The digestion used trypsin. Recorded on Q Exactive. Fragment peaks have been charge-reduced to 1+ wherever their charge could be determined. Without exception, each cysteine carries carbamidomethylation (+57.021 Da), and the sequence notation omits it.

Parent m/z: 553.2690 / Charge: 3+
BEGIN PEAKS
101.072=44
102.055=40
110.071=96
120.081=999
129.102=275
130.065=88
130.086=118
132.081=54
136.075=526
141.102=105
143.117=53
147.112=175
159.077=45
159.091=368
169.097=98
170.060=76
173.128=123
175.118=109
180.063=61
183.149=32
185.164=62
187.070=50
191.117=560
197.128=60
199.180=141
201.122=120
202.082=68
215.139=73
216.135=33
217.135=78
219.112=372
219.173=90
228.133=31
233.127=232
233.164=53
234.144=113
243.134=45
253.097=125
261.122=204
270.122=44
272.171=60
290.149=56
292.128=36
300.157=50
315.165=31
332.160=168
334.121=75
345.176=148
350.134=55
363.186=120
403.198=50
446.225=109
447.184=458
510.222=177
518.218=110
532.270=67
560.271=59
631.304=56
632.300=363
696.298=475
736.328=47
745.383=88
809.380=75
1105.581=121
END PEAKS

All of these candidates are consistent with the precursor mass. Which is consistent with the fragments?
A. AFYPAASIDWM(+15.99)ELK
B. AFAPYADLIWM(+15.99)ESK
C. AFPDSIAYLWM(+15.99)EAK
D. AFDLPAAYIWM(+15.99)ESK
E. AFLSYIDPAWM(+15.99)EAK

B, i.e. AFAPYADLIWM(+15.99)ESK. b and y ions with a match: 2 for A, 9 for B, 4 for C, 7 for D and 2 for E.

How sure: 0.99
Annotation:
147.112: y(1)
234.144: y(2)
363.186: y(3)
510.222: y(4)
696.298: y(5)
809.380: y(6)
219.112: b(2)
290.149: b(3)
736.328: b(7)
129.102: y(1)-H2O
130.086: y(1)-NH3
216.135: y(2)-H2O
345.176: y(3)-H2O
446.225: y(4)-CH4SO
632.300: y(5)-CH4SO
745.383: y(6)-CH4SO
191.117: a(2)
141.102: int. AP-CO
159.077: int. AD-CO
169.097: int. AP
187.070: int. AD
233.127: int. PY-CO
261.122: int. PY
300.157: int. ADL
332.160: int. APY
334.121: int. WM(+15.99)
350.134: int. YAD
403.198: int. APYA
447.184: int. PYAD
560.271: int. PYADL
102.055: imm(E)
120.081: imm(F)
136.075: imm(Y)
159.091: imm(W)